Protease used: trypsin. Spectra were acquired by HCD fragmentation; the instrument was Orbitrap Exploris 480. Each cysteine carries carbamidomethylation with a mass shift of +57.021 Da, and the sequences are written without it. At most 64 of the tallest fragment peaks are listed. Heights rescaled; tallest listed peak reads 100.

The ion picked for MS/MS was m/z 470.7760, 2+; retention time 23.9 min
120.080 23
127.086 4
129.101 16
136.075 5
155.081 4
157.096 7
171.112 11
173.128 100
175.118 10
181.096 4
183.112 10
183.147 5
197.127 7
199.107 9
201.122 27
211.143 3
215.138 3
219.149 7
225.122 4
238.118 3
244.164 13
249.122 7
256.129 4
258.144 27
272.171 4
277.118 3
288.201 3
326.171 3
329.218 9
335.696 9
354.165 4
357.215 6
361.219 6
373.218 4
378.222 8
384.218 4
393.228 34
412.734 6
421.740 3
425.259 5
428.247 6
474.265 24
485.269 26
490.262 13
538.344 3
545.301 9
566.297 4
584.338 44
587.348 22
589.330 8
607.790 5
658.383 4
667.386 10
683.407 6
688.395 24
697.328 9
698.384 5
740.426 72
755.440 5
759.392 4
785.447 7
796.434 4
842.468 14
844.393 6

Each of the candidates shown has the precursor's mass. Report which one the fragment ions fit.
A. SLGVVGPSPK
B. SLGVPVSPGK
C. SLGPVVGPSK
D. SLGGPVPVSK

A (SLGVVGPSPK).

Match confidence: 99%
Annotated peaks:
| m/z | ion |
|---|---|
| 244.164 | y2 |
| 428.247 | y4 |
| 485.269 | y5 |
| 584.338 | y6 |
| 683.407 | y7 |
| 740.426 | y8 |
| 201.122 | b2 |
| 258.144 | b3 |
| 357.215 | b4 |
| 129.101 | y1-H2O |
| 183.112 | b2-H2O |
| 173.128 | a2 |
| 329.218 | a4 |
| 127.086 | internal GP-CO |
| 155.081 | internal GP |
| 157.096 | internal GV |
| 171.112 | internal LG |